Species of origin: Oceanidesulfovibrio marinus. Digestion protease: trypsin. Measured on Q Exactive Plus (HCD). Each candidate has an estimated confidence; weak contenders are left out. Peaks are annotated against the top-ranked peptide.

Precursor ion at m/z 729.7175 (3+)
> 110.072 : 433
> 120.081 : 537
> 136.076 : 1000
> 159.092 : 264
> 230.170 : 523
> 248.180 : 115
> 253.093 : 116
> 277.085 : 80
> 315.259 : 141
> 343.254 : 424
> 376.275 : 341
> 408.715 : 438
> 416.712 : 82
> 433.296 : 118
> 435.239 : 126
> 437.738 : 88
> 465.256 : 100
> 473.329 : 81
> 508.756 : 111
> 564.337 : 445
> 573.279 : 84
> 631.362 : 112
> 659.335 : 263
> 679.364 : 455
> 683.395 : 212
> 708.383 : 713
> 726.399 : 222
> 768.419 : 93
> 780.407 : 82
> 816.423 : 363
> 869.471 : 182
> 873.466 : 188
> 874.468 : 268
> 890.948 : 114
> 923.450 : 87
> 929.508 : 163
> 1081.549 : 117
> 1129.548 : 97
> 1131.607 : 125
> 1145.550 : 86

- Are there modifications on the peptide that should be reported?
  Yes, the following: a TMT 6/10/11-plex tag on the N-terminus, oxidation on M6 and a TMT 6/10/11-plex tag on K14.

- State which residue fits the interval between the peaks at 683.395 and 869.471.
  Gap 186.076: tryptophan (W), residue mass 186.079.

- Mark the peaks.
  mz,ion
376.275,y1
564.337,y3
679.364,y4
816.423,y5
408.715,y5(2+)
929.508,y6
465.256,y6(2+)
343.254,b1
683.395,b4
869.471,b5
1145.550,b7
1081.549,b7-CH4SO
315.259,a1
708.383,p-CH4SO(3+)
253.093,internal-HD
277.085,internal-M(ox)E
110.072,H immonium
159.092,W immonium
230.170,whole tag

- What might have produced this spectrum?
  (tmt)-LPENWM(ox)EILHDGMK(tmt)
Estimated probability: 99%

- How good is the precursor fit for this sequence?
  The mass error is +1.7 ppm, as the calculated m/z is 729.7163.

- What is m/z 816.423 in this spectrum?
  The m/z 816.423 peak is y5, meaning the last 5 residues (HDGMK), charge 1+.